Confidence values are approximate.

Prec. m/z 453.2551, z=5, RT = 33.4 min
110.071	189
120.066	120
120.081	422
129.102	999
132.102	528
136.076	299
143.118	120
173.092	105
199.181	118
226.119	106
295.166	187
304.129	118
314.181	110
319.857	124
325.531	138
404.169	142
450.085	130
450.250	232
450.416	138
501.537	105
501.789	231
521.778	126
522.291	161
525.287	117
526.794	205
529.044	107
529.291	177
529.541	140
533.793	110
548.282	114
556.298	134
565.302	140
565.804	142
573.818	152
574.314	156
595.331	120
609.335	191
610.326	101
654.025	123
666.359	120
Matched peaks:
ion	m/z
y1 +I	132.10
b2(2+) +KK	129.10
b9(2+)	501.79
b11(2+) +SG	573.82
b12(2+) +A	609.34
b13(2+) +N	666.36
b11-NH3(2+)	565.30
KGQ internal	314.18
F immonium	120.08
b11-NH3(2+) 13C	565.80
b11(2+) 13C	574.31
Ranked matches:
#1 KKGQKVGEFSGANKEKLEATI (confidence 90%)
Elemental formula: C99H168N28O32
Calculated monoisotopic mass: 2261.2379 Da
Error: +0.5 ppm
Intensity explained: 44%
Backbone bonds with an ion: 6 of 20
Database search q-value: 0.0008
Protein: Thioredoxin (TXN, P10599)
Species: Homo sapiens
Precursor neutral mass: 2261.239 Da
Stretches of unproven order: G3-F9, S10-G11, K14-T20

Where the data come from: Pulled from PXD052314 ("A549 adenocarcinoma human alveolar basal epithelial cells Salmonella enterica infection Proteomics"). Species in the dataset: Escherichia coli and Homo sapiens. A549 cells infected with Salmonella enterica; MAPP proteasome-peptide isolation, proteasome pull-down and whole-cell extract; trypsin digestion for shotgun; label-free LC-MS/MS on Orbitrap Exploris 480. Sample conditions: strain: A549; material: cells. Protease: none. How were the spectra acquired? On Orbitrap Exploris 480, using HCD.